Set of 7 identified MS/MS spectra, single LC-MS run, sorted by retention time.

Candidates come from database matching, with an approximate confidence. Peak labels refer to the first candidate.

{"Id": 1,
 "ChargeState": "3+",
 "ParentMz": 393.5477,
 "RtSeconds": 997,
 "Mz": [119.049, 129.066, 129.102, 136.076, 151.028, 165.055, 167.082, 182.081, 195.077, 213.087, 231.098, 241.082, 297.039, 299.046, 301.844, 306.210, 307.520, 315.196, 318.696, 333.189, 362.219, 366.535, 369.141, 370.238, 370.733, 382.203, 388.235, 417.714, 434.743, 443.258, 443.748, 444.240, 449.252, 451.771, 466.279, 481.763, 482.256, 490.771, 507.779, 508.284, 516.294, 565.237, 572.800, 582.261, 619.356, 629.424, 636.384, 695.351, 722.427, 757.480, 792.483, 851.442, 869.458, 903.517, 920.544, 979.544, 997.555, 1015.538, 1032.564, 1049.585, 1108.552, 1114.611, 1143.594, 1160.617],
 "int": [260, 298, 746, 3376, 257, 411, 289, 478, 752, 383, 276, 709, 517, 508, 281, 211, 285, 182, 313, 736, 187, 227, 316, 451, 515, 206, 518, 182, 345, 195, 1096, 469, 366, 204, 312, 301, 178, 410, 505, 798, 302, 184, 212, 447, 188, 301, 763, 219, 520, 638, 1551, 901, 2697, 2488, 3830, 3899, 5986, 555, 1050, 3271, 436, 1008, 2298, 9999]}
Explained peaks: 997.555: b8, 979.544: b8-H2O, 920.544: y7, 136.076: Y immonium, 1049.585: y8, 869.458: b7, 903.517: y7-NH3, 792.483: y6, 1032.564: y8-NH3, 851.442: b7-H2O, 636.384: y5, 241.082: b2-H2O, 388.235: y6-NH3(2+), 182.081: y1, 582.261: b5-H2O, 490.771: b8-NH3(2+), 449.252: y3-NH3, 369.141: b3-H2O, 318.696: y5(2+), 466.279: y3, 516.294: y8-H2O(2+), 307.520: y7(3+), 231.098: a2, 695.351: b6-H2O, 619.356: y5-NH3
Assignment: EEQRGLRKY, probability 99%
Calculated monoisotopic mass: 1177.6204 Da

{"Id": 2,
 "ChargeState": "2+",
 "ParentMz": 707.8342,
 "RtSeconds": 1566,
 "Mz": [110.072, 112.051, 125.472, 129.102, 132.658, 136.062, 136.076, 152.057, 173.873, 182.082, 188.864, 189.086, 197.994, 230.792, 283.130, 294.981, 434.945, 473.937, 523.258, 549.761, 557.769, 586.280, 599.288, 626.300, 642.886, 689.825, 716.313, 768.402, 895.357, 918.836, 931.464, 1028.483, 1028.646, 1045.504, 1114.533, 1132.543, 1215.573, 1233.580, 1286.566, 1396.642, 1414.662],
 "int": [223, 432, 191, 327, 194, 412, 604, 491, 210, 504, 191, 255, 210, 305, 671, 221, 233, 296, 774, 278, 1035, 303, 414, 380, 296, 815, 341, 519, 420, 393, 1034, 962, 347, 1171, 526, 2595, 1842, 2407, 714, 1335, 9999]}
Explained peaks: 1414.662: prec, 1132.543: b9, 1233.580: b10, 1215.573: b10-H2O, 1045.504: b8, 557.769: b9-H2O(2+), 931.464: b7, 1028.483: b8-NH3, 523.258: b8(2+), 1286.566: y10, 283.130: y2, 136.076: Y immonium, 1114.533: b9-H2O, 768.402: b6, 182.082: y1, 189.086: internal ST
Assignment: KPREEQYNSTY, probability 99%
Calculated monoisotopic mass: 1413.6525 Da

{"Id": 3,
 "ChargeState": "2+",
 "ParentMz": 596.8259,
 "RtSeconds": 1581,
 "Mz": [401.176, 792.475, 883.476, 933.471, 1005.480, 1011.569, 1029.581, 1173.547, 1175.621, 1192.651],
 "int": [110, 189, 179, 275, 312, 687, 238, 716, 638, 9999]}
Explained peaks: 1192.651: prec, 1011.569: b8, 792.475: y6, 883.476: b7, 401.176: b3
Assignment: REDNVIRKY, probability 90%
Calculated monoisotopic mass: 1191.6360 Da

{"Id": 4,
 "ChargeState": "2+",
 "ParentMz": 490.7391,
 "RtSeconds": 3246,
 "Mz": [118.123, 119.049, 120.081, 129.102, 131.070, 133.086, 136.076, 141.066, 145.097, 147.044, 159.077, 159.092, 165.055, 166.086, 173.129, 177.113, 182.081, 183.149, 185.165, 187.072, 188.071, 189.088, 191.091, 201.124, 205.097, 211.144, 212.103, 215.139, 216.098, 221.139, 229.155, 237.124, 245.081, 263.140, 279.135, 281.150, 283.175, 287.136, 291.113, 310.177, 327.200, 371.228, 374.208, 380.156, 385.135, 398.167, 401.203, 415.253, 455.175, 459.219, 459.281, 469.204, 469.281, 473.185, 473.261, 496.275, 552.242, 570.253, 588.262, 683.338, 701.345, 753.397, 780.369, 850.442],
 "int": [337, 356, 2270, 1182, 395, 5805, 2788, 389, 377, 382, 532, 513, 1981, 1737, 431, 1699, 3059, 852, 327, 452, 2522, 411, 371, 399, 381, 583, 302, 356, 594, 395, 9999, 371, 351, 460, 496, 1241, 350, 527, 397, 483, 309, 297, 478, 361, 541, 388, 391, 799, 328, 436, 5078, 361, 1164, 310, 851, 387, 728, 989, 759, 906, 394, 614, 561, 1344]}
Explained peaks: 120.081: F immonium, 166.086: y1, 159.077: a2, 187.072: b2, 401.203: b4, 237.124: y2
Assignment: GEITQSQAF, probability 90%
Calculated monoisotopic mass: 979.4611 Da

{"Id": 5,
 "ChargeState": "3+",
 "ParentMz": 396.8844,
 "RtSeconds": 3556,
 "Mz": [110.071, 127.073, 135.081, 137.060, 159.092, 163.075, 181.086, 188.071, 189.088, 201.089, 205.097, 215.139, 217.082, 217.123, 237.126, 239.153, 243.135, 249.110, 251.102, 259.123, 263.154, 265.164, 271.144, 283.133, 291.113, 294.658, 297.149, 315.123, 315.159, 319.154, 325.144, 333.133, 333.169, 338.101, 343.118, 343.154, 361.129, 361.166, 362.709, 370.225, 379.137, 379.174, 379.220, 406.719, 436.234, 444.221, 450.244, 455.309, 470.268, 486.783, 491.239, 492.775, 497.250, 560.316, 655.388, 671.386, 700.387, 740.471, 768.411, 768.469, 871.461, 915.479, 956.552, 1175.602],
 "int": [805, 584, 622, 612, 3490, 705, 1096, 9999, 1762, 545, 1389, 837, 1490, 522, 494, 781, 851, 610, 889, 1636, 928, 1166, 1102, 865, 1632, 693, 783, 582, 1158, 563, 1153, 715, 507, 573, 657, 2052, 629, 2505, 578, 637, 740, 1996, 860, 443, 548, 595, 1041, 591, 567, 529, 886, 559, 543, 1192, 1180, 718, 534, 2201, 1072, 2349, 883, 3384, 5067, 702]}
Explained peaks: 159.092: W immonium, 189.088: a2, 217.082: b2, 205.097: y1, 871.461: b8, 671.386: b6, 444.221: b4, 362.709: b7-H2O(2+), 492.775: b9(2+), 436.234: b8(2+), 486.783: y8(2+)
Assignment: SEARVKAELW, probability 99%
Calculated monoisotopic mass: 1187.6299 Da

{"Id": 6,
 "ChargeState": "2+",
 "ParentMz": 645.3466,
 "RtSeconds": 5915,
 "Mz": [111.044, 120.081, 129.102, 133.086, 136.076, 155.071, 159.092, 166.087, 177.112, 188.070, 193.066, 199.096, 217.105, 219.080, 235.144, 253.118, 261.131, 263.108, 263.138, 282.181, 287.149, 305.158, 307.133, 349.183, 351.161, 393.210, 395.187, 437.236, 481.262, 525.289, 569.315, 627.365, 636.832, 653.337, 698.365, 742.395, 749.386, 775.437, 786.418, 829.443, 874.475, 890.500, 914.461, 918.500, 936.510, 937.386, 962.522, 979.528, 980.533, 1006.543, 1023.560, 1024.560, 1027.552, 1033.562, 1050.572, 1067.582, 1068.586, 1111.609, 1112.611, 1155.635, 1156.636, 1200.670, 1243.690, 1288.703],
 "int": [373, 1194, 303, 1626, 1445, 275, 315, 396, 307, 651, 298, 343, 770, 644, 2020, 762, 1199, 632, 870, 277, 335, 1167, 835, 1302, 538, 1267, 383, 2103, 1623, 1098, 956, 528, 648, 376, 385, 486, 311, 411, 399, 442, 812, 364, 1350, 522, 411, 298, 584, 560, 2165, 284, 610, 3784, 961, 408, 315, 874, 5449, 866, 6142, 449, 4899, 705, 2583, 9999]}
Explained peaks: 437.236: b8-NH3(2+), 235.144: a2, 136.076: Y immonium, 914.461: y8, 120.081: F immonium, 1027.552: y9, 263.138: b2, 253.118: y2, 636.832: prec-NH3(2+), 166.087: y1, 890.500: b8
Assignment: VYITGKEVFSF, probability 85%; else other, probability 15%
Calculated monoisotopic mass: 1288.6703 Da

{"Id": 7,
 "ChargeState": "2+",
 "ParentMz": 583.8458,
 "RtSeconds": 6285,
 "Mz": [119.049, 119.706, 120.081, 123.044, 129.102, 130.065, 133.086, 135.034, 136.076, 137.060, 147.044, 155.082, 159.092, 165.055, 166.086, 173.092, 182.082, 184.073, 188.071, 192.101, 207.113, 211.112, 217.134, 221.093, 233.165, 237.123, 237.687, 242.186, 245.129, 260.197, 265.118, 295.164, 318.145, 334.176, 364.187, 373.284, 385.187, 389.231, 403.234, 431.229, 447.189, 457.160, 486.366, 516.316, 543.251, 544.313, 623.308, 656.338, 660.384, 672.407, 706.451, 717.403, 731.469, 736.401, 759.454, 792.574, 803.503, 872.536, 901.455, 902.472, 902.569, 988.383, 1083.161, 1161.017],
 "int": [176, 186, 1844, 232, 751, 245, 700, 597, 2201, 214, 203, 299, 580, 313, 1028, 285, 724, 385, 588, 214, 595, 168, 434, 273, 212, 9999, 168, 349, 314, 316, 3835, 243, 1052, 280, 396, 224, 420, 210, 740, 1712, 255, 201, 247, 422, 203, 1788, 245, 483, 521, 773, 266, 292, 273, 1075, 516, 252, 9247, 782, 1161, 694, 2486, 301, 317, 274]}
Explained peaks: 237.123: a2, 803.503: y7, 265.118: b2, 902.569: y8, 136.076: Y immonium, 544.313: internal PGYLL, 431.229: internal PGYL, 318.145: internal PGY, 672.407: internal PGYLLK, 364.187: b3, 242.186: y2-H2O, 260.197: y2, 155.082: internal PG, 334.176: internal GYL, 221.093: internal GY, 706.451: y6, 486.366: y4, 373.284: y3
Assignment: TYVPGYLLKL, probability 99%
Calculated monoisotopic mass: 1165.6747 Da

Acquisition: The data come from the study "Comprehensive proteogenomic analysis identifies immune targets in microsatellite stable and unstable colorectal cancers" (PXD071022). Sample origin: Homo sapiens. Recorded for this sample: material: primary tumor tissue (sigmoid colon); clinical group: colon adenocarcinoma; extract: HLA class I peptides (W6/32 immunoprecipitation). The peptides were analyzed without enzymatic digestion. Mass spectrometer used: Orbitrap Ascend.